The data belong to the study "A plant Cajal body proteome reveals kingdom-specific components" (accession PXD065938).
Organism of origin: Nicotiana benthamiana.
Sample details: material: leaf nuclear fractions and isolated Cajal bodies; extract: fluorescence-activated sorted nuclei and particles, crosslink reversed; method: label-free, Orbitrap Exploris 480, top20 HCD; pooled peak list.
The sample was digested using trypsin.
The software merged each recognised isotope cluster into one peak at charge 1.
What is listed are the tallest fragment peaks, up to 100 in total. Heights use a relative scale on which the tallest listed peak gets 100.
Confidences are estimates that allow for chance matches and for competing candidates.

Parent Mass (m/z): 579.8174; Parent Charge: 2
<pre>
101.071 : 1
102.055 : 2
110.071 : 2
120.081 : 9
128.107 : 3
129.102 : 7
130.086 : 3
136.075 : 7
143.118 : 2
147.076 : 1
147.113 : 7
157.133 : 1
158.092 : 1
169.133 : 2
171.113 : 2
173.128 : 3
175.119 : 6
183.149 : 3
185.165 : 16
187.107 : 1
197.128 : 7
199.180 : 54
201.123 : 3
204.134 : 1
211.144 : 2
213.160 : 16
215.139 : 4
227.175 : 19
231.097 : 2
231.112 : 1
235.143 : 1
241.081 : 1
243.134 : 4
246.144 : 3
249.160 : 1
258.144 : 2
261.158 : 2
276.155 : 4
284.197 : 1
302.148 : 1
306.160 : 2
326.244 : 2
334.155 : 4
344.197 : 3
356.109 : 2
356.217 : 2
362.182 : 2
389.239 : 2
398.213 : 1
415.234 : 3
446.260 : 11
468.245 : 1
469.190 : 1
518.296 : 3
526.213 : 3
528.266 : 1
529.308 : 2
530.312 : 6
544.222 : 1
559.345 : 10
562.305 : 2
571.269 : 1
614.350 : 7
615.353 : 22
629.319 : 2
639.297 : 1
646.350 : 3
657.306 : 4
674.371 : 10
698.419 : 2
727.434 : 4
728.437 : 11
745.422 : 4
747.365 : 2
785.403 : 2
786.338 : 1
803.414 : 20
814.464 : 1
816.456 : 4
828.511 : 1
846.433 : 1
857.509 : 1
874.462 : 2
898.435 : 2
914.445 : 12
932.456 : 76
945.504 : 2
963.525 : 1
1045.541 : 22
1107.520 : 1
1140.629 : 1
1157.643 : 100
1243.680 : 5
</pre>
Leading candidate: LLEEDLGLEK
Confidence: 99%
Elemental formula: C51H87N11O19; Share of listed intensity explained: 46%; Bonds covered: 9 of 9
Peak identities:
932.46,y8
199.18,a2
1045.54,y9
803.41,y7
227.18,b2
914.45,y8-H2O
446.26,y4
559.35,y5
674.37,y6
147.11,y1
129.10,y1-H2O
276.16,y2
215.14,internal LE-CO
243.13,internal LE
130.09,y1-NH3
785.40,y7-H2O
389.24,y3
171.11,internal LG
102.06,Imm-E
258.14,y2-H2O
143.12,internal LG-CO
356.22,b3
284.20,internal LGL